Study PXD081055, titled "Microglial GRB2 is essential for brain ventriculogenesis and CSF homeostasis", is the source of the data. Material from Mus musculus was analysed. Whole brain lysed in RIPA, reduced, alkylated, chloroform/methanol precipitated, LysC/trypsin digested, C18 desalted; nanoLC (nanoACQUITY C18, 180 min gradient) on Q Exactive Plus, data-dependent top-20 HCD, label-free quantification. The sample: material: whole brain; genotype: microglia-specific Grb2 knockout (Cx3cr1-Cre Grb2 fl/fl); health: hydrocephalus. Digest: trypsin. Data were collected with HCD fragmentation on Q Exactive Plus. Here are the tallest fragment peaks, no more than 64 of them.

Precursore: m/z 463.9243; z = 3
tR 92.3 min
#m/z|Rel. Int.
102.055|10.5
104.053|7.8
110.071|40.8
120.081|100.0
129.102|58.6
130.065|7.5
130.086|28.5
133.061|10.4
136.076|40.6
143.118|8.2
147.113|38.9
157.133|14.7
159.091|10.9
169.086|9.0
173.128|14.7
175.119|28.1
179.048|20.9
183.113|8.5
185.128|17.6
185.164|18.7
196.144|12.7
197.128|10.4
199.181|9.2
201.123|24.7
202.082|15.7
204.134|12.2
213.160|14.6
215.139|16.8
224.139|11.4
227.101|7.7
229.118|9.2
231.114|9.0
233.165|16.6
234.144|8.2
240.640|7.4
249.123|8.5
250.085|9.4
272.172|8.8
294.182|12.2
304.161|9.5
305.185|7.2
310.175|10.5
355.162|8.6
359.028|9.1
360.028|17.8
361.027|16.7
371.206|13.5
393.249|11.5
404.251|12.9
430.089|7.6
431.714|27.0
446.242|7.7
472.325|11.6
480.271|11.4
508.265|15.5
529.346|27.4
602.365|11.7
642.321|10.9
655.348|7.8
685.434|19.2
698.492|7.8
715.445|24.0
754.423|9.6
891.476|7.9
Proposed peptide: LSNLAHVMTLYK
Posterior probability: 99%
Other contenders: -
PTMs: none | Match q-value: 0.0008 | Species: Mus musculus | Precursor neutral mass: 1388.751 Da
Fragment matches: {"147.113": "y1", "310.175": "y2", "655.348": "y5", "754.423": "y6", "891.476": "y7", "446.242": "y7^2", "201.123": "b2", "129.102": "y1-H2O", "130.086": "y1-NH3", "183.113": "b2-H2O", "173.128": "a2", "104.053": "M immonium", "110.071": "H immonium", "136.076": "Y immonium"}